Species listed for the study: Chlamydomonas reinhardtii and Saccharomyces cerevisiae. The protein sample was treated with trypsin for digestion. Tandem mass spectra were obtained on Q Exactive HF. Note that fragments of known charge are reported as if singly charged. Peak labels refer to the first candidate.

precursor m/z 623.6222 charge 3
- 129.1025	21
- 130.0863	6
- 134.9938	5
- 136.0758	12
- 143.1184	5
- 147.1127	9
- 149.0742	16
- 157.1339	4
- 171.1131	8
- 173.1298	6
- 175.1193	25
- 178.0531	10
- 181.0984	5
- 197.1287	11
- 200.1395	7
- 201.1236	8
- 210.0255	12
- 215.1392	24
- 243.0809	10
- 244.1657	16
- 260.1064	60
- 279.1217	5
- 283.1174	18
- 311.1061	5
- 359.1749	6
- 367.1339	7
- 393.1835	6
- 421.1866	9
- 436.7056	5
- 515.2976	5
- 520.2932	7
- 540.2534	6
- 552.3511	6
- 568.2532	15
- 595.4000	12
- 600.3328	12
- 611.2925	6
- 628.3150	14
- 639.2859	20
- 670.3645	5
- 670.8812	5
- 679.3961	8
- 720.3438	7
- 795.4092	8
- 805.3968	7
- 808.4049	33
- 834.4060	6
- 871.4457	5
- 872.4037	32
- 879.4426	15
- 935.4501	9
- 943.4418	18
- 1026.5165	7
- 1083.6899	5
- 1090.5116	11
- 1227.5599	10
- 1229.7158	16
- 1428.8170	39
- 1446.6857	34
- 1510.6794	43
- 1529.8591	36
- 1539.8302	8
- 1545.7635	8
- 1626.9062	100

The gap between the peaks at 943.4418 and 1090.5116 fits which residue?
A gap of 147.0698 fits phenylalanine (F), residue mass 147.0684.

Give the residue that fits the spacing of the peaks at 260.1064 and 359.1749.
The observed gap, 99.0685, agrees with the residue mass of valine (V), 99.0684.

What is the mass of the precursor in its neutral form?
Taking the proton mass 1.00728 off the m/z and then multiplying by 3 gives 1867.845 Da.

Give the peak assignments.
175.12 is y_1 | 243.08 is b_2-NH3 | 260.11 is b_2 | 359.17 is b_3 | 436.71 is y_8++ | 568.25 is internal-PGEHF | 611.29 is y_6-NH3 | 628.32 is y_6 | 639.29 is internal-PGEHFA | 808.40 is y_8-CH4SO | 872.40 is y_8 | 879.44 is y_9-CH4SO | 943.44 is y_9 | 1026.52 is y_10-CH4SO | 1090.51 is y_10 | 1227.56 is y_11 | 1446.69 is y_14-CH4SO | 1510.68 is y_14 | 1545.76 is y_15-CH4SO

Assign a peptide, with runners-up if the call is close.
{"MQVPGEHFAPM(ox)GPNGQR": 0.99}

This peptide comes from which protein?
SED5-binding protein 3 (SFB3, P38810, Saccharomyces cerevisiae), residues 248 to 264.

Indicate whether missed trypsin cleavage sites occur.
Zero missed sites.

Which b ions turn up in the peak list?
b2 and b3.